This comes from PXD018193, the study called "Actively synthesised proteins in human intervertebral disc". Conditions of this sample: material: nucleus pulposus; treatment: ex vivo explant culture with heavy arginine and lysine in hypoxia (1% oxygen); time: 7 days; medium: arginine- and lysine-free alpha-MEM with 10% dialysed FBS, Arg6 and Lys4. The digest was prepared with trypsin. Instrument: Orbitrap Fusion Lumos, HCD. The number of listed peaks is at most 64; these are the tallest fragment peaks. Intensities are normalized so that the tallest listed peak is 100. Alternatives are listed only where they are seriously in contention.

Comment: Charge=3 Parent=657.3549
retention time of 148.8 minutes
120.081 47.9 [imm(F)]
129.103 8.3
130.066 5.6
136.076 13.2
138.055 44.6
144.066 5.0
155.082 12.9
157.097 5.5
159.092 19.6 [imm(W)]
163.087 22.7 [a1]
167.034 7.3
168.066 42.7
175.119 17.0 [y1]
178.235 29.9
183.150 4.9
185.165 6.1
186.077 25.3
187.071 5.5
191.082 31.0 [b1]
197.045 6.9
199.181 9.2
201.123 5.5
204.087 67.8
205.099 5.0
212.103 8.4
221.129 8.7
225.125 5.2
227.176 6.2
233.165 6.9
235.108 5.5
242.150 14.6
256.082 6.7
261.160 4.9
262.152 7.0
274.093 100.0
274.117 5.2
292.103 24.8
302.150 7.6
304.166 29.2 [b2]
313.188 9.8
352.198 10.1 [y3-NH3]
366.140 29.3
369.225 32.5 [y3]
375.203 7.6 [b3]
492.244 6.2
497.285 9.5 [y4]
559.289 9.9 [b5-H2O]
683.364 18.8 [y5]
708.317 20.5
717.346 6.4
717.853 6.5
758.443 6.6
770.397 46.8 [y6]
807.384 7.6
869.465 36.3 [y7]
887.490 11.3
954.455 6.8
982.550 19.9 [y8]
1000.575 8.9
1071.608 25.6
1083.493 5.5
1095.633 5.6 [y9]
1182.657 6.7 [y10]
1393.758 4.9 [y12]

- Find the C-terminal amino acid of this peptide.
  The residue is arginine (R).

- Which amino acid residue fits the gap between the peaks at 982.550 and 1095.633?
  With a residue mass of 113.084, leucine or isoleucine (L/I) matches the gap of 113.083.

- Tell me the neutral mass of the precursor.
  Mass (neutral) 1969.043 Da, computed as (m/z − 1.00728) × 3.

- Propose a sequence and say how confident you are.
  (+43.01)-FLATTPNSLLVSWQPPR
Estimated confidence: probable, 90%
Alternatives: none

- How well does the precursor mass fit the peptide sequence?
  Calc. m/z 657.3547, error +0.4 ppm.

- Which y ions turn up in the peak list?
  y1, y3, y4, y5, y6, y7, y8, y9, y10 and y12.

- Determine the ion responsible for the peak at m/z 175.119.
  m/z 175.119 is y1: the last residue (R), charge 1+.

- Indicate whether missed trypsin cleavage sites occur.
  The peptide contains none.